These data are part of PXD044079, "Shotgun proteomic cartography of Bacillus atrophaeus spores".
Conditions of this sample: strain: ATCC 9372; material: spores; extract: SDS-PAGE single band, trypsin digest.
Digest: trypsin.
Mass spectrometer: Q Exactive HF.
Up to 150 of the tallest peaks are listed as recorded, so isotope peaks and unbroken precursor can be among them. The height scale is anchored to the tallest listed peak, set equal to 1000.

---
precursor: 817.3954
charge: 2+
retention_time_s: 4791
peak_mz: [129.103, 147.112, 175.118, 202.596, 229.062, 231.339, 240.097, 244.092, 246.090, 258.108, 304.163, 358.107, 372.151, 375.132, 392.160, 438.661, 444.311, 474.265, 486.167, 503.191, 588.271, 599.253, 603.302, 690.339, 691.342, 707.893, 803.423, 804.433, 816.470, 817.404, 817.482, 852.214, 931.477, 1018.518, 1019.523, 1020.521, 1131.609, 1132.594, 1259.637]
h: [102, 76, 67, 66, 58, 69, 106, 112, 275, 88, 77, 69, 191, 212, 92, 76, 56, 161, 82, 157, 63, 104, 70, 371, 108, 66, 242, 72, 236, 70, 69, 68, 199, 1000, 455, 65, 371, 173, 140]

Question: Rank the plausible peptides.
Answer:
1. MNEQISQLSQ[Deamidated]GIER | confident

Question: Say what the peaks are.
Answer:
y1: 175.118
y2: 304.163
y4: 474.265
y5: 603.302
y6: 690.339
y7: 803.423
y8: 931.477
y9: 1018.518
y10: 1131.609
b2: 246.090
b3: 375.132
b4: 503.191
b2-17: 229.062
b3-17: 358.107
b4-17: 486.167
b5-17: 599.253
EQ-18 internal: 240.097
NE internal: 244.092
EQ internal: 258.108
NEQ internal: 372.151
y6 iso1: 691.342
y7 iso1: 804.433
y9 iso1: 1019.523
y9 iso2: 1020.521

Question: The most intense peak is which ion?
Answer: m/z 1018.518 = y9; the last 9 residues (SQLSQGIER), charge 1+.

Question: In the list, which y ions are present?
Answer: y1, y2, y4, y5, y6, y7, y8, y9 and y10.

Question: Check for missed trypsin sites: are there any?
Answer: No missed sites.

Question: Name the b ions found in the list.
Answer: b2, b3 and b4.